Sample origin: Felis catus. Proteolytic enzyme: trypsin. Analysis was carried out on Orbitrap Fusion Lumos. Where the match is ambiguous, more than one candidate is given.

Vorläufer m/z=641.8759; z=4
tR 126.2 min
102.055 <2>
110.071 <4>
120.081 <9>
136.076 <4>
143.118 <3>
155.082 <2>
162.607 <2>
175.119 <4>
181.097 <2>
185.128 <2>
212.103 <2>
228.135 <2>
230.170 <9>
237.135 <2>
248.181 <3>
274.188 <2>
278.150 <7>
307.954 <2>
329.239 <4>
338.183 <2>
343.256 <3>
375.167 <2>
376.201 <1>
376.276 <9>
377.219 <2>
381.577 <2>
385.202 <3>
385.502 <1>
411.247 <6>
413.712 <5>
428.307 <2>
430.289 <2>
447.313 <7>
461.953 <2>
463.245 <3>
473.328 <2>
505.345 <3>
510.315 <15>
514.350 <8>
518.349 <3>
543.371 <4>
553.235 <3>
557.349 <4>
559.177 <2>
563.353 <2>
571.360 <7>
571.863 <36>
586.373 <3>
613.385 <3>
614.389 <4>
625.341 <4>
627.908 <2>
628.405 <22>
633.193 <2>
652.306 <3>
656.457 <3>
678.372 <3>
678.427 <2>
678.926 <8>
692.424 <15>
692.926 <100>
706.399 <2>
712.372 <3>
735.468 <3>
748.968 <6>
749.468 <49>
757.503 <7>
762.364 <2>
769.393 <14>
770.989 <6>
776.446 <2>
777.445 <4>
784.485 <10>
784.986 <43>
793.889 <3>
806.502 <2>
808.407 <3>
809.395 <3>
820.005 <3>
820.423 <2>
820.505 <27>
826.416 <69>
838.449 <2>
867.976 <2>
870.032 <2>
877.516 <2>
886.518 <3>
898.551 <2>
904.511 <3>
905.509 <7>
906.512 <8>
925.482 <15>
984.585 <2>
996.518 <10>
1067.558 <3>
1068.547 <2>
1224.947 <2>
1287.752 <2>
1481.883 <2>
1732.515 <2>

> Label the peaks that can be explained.
175.119: y1 +R, 274.188: y2 +V, 411.247: y3 +H, 510.315: y4 +V, 625.341: y5 +D, 712.372: y6 +S, 769.393: y7 +G, 385.202: y7(2+), 826.416: y8 +G, 413.712: y8(2+), 925.482: y9 +V, 463.245: y9(2+), 996.518: y10 +A, 1067.558: y11 +A, 329.239: b1 +[+229.1629]-V, 428.307: b2 +V, 557.349: b3 +E, 514.350: b5(2+) +LK[+229.1629], 571.863: b6(2+) +D, 628.405: b7(2+) +L, 692.926: b8(2+) +E, 749.468: b9(2+) +L, 784.986: b10(2+) +A, 820.505: b11(2+) +A, 870.032: b12(2+) +V, 898.551: b13(2+) +G, 808.407: y8-H2O, 809.395: y8-NH3, 505.345: b5-H2O(2+), 563.353: b6-NH3(2+), 185.128: internal-LA, 228.135: internal-AVG, 237.135: internal-VH, 586.373: internal-LK[+229.1629]D, 102.055: imm. E, 110.071: imm. H, 230.170: intact tag

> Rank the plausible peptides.
- [+229.1629]-VVELK[+229.1629]DLELAAVGGSDVHVR, probability 0.99